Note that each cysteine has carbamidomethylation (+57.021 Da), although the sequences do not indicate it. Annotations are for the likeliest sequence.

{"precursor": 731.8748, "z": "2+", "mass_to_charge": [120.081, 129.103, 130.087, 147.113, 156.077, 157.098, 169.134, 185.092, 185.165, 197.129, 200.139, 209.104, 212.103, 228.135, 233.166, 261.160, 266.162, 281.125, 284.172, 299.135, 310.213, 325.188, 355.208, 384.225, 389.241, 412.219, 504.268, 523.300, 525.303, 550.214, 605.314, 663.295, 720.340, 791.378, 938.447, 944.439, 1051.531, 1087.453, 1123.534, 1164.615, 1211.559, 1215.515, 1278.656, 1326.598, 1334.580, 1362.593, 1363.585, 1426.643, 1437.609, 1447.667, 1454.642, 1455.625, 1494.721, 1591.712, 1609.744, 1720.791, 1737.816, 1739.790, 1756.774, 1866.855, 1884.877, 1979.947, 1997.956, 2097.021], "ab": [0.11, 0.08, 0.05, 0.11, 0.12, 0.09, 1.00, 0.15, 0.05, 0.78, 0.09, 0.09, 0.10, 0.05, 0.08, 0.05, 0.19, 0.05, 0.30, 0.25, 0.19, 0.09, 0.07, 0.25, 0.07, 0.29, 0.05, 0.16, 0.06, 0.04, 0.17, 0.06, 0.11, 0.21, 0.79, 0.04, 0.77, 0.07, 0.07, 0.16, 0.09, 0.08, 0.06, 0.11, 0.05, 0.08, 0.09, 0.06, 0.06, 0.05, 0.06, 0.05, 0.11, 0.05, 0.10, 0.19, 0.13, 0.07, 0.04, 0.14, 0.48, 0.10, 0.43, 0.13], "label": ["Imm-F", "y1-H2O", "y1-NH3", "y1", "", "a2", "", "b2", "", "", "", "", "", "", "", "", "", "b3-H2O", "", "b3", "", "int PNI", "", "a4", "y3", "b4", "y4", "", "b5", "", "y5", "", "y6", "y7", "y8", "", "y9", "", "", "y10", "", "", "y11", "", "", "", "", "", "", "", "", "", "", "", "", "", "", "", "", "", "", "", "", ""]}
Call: SPNIIFADTDLEK
P(correct): 99%
Modified residues: none | Monoisotopic mass: 1461.7351 Da | Precursor error: -0.1 ppm | Intensity explained: 38% | Bond coverage: 10 of 12 | From protein: aldehyde dehydrogenase (NAD(+)) (LOC113503573, A0A7E5WMP6) | Position in protein: 282-294 | Species: Trichoplusia ni | Measured neutral mass: 1461.735 Da | Residues the ladder does not order: S1-P2, L11-E12

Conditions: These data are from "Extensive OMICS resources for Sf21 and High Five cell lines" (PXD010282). Organisms in this study: Spodoptera frugiperda and Trichoplusia ni. Experimental condition: strain: High Five; material: cells; extract: tryptic peptides, high pH reversed-phase prefractionated; method: MaxQuant Andromeda peak list, HCD FTMS. Digestion protease: trypsin. Multiply charged fragments may be listed at their singly charged m/z, since the data were charge-deconvoluted.